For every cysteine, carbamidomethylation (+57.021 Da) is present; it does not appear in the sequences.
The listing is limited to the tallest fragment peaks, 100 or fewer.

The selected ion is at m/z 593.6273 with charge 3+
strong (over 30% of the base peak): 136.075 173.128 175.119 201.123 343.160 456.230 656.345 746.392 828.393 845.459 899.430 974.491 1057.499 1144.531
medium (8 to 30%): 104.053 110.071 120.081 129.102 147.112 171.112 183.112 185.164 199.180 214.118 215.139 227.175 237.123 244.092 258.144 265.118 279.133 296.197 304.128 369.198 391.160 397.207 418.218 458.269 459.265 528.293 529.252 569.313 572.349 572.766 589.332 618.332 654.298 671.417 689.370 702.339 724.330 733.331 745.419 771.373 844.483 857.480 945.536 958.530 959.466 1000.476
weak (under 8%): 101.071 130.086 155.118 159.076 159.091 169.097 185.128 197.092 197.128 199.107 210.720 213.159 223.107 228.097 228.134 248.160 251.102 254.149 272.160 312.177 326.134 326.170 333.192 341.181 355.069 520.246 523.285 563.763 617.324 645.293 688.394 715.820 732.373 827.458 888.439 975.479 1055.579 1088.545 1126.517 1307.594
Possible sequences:
#1 LSIGTYSGTAGDSLSGHR (prob. 0.80)
#2 LSLGTYSGTAGDSLSGHR (prob. 0.15)
Observed mass: 1777.860 Da
Peak assignments (best match): y8 (828.393), immonium Y (136.075), a2 (173.128), b2 (201.123), y9 (899.430), y4 (456.230), y12 (1144.531), y6 (656.345), y11 (1057.499), y1 (175.119), y10 (1000.476), y3 (369.198), internal TY-CO (237.123), y7 (771.373), y15++ (733.331), internal AGD (244.092), y5 (569.313), y12++ (572.766), y15-H2O++ (724.330), y13++ (654.298), immonium H (110.071), b2-H2O (183.112), internal IG (171.112), internal SIG (258.144), b3-H2O (296.197), y11++ (529.252), internal TY (265.118), y12-H2O++ (563.763), b6-H2O (617.324), internal IGT (272.160), y13 (1307.594), internal GT (159.076), internal YS-CO (223.107), internal IGT-H2O (254.149), y11-H2O++ (520.246), y2 (312.177), y12-H2O (1126.517), internal YS (251.102), y13-H2O++ (645.293)
Probable second peptide in the scan: ELTVGVGNTGIK, charge 2, m/z 594.34; its peaks: y1 (147.112), y6 (589.332), y7 (688.394), y8 (745.419), y9 (844.483), y10 (945.536)

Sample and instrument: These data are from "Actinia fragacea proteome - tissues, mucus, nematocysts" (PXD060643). Sample source (organism): Actinia fragacea. Sample details: material: nematocysts; extract: SDT buffer protein extract, trypsin digest. Peptides were produced with trypsin as the protease. Source instrument: Q Exactive HF.